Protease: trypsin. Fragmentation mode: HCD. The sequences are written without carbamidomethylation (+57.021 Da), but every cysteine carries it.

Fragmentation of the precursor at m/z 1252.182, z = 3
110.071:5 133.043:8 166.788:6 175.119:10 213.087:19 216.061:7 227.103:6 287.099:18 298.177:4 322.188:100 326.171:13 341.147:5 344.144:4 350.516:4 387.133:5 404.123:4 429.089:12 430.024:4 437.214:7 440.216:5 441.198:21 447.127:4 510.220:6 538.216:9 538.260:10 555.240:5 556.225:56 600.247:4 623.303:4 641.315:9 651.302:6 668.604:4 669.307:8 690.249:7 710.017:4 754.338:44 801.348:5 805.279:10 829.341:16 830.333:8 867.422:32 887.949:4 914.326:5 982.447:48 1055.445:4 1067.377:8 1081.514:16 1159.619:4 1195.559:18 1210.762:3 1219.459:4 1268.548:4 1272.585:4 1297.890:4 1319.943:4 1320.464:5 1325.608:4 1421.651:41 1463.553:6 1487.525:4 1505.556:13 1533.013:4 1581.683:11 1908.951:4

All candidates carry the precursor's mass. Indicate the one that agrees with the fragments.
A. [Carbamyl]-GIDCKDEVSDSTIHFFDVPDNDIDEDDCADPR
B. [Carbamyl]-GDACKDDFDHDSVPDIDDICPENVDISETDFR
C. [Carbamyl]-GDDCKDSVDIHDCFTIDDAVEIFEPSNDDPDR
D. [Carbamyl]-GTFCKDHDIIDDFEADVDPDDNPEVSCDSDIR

Answer: B

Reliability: confident, 99%
Matched peaks: immonium H = 110.071 | immonium C(cam) = 133.043 | y1 = 175.119 | int(PD) = 213.087 | b2 = 216.061 | int(PE) = 227.103 | b3 = 287.099 | y2 = 322.188 | int(PDI) = 326.171 | int(PEN) = 341.147 | int(DID) = 344.144 | int(CPE) = 387.133 | y3 = 437.214 | int(PENV) = 440.216 | int(PDID) = 441.198 | b4 = 447.127 | y4 = 538.260 | int(PENVD) = 555.240 | int(PDIDD) = 556.225 | int(PDIDDI) = 669.307 | b6 = 690.249 | y6 = 754.338 | b7 = 805.279 | y7 = 867.422 | y8 = 982.447 | b9 = 1067.377 | y9 = 1081.514 | y10 = 1195.559 | y12 = 1421.651 | b13 = 1505.556 | y13 = 1581.683